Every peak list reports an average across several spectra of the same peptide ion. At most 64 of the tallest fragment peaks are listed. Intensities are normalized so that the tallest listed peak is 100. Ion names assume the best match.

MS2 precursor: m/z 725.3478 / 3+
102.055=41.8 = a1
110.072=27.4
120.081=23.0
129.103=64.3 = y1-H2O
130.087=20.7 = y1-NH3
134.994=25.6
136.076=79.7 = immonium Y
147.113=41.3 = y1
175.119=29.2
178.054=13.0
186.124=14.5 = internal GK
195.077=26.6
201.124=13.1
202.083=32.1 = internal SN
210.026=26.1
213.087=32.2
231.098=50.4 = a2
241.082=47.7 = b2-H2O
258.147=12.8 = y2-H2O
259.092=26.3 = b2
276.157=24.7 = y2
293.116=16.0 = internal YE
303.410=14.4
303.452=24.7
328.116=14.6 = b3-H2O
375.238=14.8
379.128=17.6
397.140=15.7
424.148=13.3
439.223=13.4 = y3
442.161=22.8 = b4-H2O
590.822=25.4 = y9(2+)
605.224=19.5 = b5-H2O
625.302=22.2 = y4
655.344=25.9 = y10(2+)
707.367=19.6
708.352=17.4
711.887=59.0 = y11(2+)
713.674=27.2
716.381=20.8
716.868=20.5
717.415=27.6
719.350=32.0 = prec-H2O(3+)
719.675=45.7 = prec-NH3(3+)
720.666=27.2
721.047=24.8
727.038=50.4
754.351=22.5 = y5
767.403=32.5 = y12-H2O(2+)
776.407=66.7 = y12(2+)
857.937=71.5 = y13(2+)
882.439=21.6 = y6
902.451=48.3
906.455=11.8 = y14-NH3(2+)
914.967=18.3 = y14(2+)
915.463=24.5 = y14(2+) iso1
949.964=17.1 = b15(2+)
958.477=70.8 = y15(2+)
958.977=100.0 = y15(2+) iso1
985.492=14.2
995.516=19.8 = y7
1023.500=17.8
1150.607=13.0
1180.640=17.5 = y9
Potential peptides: {"EESNYELEGKIKEWYEK": "very strong"}
Calculated monoisotopic mass: 2173.0215 Da
Intensity explained: 66%
Residues the ladder does not order: G9-K10

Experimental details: Taxon: Escherichia coli. Acquired with HCD fragmentation.